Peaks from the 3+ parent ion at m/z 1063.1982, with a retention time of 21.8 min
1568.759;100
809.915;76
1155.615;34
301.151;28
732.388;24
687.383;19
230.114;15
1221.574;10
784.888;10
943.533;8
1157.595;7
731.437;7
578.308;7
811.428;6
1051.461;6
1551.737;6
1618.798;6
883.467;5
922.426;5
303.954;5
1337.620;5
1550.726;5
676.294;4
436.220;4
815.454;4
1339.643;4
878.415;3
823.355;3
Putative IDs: none found

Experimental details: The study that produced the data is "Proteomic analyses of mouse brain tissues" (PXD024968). Sample organism: Mus musculus. Proteins were subjected to digestion with trypsin. Instrument = Q Exactive HF; fragmentation = HCD.